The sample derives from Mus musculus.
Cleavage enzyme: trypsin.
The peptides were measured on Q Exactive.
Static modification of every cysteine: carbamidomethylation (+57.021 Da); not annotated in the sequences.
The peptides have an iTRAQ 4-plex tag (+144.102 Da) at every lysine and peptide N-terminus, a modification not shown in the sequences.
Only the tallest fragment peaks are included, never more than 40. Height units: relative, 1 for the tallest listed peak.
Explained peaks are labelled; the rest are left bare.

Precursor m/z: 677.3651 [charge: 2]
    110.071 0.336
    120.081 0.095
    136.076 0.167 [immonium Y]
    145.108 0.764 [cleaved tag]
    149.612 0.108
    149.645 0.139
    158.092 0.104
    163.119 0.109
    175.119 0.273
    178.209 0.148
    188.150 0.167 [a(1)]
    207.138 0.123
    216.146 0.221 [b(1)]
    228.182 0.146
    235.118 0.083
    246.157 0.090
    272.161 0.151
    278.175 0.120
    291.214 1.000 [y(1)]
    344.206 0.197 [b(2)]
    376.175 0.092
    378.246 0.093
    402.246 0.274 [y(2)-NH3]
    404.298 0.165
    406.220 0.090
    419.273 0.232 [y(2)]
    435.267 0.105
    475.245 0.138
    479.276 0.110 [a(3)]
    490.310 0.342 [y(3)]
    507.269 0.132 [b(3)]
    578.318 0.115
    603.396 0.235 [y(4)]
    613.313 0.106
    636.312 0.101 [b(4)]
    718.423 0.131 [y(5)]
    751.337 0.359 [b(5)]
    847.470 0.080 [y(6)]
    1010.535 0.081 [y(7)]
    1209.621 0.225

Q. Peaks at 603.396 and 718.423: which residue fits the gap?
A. The gap comes to 115.027. The residue that fits is aspartate (D), residue mass 115.027.

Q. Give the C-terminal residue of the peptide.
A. Lysine, written K.

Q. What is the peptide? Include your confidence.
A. AQYEDIAQK - secure

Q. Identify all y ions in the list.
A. y1, y2, y3, y4, y5, y6 and y7.

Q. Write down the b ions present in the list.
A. b1, b2, b3, b4 and b5.

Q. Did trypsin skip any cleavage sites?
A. No.

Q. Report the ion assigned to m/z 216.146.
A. The identity of the m/z 216.146 peak is b(1): the first residue (A), charge 1+.